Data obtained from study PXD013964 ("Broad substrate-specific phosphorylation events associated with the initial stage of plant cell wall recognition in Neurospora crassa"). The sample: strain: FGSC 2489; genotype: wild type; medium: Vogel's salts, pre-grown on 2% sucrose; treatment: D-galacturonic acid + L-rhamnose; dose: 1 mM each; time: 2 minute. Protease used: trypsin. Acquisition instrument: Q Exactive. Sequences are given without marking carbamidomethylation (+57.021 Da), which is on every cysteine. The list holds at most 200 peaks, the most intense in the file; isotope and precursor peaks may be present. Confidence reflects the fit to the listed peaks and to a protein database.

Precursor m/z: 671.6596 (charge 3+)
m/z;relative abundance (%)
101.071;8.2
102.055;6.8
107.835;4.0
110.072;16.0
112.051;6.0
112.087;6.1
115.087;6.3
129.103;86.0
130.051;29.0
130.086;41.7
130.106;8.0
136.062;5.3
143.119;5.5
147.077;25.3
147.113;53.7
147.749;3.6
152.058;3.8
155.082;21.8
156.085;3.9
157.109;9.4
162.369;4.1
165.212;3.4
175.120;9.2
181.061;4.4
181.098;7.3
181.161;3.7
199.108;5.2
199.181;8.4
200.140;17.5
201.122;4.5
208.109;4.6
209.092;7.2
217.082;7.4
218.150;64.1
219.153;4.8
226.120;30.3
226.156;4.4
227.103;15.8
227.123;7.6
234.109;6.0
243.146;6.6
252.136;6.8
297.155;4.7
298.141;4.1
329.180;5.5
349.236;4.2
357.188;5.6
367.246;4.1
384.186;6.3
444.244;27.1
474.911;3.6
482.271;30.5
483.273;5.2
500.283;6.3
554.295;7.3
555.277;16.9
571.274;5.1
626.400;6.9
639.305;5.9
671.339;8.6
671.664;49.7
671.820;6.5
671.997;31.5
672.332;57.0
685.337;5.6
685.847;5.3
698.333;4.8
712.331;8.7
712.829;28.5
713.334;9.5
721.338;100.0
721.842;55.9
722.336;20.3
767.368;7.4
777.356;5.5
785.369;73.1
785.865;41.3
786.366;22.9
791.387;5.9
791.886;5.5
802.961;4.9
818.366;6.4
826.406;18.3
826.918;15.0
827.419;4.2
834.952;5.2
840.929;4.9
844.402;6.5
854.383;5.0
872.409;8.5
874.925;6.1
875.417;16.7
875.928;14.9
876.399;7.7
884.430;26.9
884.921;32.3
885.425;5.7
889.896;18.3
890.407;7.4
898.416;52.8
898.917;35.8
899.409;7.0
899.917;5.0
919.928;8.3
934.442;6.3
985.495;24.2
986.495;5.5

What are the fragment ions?
101.071 is Imm-Q, 102.055 is Imm-E, 112.087 is Imm-R-NH3, 129.103 is y(1)-H2O, 130.086 is y(1)-NH3, 130.106 is y(1)-H2O iso1, 147.113 is y(1), 175.120 is b(3)-H2O++, 199.108 is int. PE-CO, 200.140 is y(2)-H2O, 201.122 is y(2)-NH3, 209.092 is int. PE-H2O, 217.082 is int. ES, 218.150 is y(2), 219.153 is y(2) iso1, 226.120 is int. QP, 227.103 is int. PE, 227.123 is int. QP iso1, 297.155 is b(5)-H2O++, 298.141 is int. PEA, 329.180 is y(3)-H2O, 349.236 is b(3)-H2O, 367.246 is b(3), 384.186 is b(7)-H2O++, 444.244 is y(4), 482.271 is b(4), 483.273 is b(4) iso1, 554.295 is y(5)-H2O, 555.277 is y(5)-NH3, 571.274 is y(10)++, 698.333 is b(6), 712.331 is b(13)-H2O++, 712.829 is b(13)-NH3++, 713.334 is b(13)-NH3++ iso1, 721.338 is b(13)++, 721.842 is b(13)++ iso1, 767.368 is b(7)-H2O, 785.369 is b(7), 786.366 is b(7) iso1, 854.383 is b(8)-H2O, 872.409 is b(8), 889.896 is b(16)-NH3++, 898.416 is b(16)++, 898.917 is b(16)++ iso1, 919.928 is y(17)-H2O++

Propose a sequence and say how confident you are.
- RPLDESSSPSRNDQPEAK 0.99

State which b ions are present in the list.
b3, b4, b6, b7, b8, b13 and b16.

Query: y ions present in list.
y1, y2, y4 and y10.

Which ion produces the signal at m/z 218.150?
m/z 218.150: y(2), the last 2 residues (AK), charge 1+.

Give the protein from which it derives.
KH domain RNA binding protein (NCU09237, Q7SCU3), residues 13 to 30.